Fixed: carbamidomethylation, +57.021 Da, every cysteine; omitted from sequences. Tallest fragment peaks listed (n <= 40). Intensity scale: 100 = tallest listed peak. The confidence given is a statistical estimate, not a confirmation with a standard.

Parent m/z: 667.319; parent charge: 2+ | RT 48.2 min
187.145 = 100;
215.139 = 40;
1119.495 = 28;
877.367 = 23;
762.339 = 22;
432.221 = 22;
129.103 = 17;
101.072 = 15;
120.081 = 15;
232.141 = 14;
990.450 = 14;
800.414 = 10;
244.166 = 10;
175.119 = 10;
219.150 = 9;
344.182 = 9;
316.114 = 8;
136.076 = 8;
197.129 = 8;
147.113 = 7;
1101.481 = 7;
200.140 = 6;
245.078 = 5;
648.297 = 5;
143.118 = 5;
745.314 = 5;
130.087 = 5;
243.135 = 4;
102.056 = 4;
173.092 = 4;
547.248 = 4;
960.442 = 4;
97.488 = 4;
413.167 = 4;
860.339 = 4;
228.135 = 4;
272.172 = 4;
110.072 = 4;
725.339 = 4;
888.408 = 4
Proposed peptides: {"TIEIDNTDAEGR": "confident, 99%"}
Modified residues: none; Chemical formula: C53H88N16O24; Share of listed intensity explained: 69%; Order not fixed by the main ion series: T1-I2, A9-E10
Peak assignments:
187.145 = 100 [a2];
215.139 = 40 [b2];
1119.495 = 28 [y10];
877.367 = 23 [y8];
762.339 = 22 [y7];
432.221 = 22 [y4];
129.103 = 17 [?];
101.072 = 15 [?];
120.081 = 15 [?];
232.141 = 14 [y2];
990.450 = 14 [y9];
800.414 = 10 [?];
244.166 = 10 [?];
175.119 = 10 [y1];
219.150 = 9 [?];
344.182 = 9 [b3];
316.114 = 8 [int(DAE)];
136.076 = 8 [?];
197.129 = 8 [b2-H2O];
147.113 = 7 [?];
1101.481 = 7 [y10-H2O];
200.140 = 6 [?];
245.078 = 5 [?];
648.297 = 5 [y6];
143.118 = 5 [?];
745.314 = 5 [y7-NH3];
130.087 = 5 [?];
243.135 = 4 [int(IE)];
102.056 = 4 [imm. E];
173.092 = 4 [?];
547.248 = 4 [y5];
960.442 = 4 [?];
97.488 = 4 [?];
413.167 = 4 [?];
860.339 = 4 [y8-NH3];
228.135 = 4 [?];
272.172 = 4 [?];
110.072 = 4 [?];
725.339 = 4 [?];
888.408 = 4 [?]

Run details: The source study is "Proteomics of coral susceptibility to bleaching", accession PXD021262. Recorded for this sample: organism: Montipora capitata; material: coral tissue and skeletal matrix. Protein digestion was performed with trypsin. The spectra come from Q Exactive, and fragmentation was by HCD.